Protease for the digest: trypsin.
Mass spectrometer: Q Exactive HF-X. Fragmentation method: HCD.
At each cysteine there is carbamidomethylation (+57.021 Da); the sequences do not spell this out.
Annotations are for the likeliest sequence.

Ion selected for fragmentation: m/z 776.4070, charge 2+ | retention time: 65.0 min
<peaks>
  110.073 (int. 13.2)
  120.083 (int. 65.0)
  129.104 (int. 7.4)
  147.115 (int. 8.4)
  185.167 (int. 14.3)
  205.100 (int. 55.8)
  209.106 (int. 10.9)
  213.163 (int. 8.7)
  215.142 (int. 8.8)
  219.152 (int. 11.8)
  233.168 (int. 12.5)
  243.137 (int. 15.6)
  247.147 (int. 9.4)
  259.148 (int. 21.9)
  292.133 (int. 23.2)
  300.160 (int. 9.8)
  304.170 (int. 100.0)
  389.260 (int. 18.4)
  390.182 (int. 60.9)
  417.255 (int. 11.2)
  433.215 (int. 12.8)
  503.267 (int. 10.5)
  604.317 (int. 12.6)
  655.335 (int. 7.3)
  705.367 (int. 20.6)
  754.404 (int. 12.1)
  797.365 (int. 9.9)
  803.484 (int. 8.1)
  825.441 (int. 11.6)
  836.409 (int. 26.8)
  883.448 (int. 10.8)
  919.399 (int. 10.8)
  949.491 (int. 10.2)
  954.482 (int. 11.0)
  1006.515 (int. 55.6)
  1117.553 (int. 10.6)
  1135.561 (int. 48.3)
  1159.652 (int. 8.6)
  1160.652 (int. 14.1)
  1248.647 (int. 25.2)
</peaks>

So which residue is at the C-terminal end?
Tyrosine (Y).

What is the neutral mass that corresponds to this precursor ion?
M = (m/z − 1.00728) × 2 = 1550.799 Da.

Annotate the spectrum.
390.18 = y3 +HAY; 503.27 = y4 +I; 604.32 = y5 +T; 705.37 = y6 +T; 836.41 = y7 +M; 949.49 = y8 +L; 1006.52 = y9 +G; 1135.56 = y10 +E; 1248.65 = y11 +I; 205.10 = b2 +FG; 304.17 = b3 +V; 417.26 = b4 +I; 1117.55 = y10-H2O; 389.26 = a4; 185.17 = internal VI-CO; 209.11 = internal HA; 213.16 = internal VI; 215.14 = internal TI; 243.14 = internal IE; 300.16 = internal IEG; 110.07 = imm. H; 120.08 = imm. F

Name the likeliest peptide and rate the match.
FGVIEGLMTTIHAY
ID confidence: 99%

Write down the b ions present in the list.
b2, b3 and b4.

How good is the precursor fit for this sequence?
m/z (calc) = 776.3974; error = +12.3 ppm.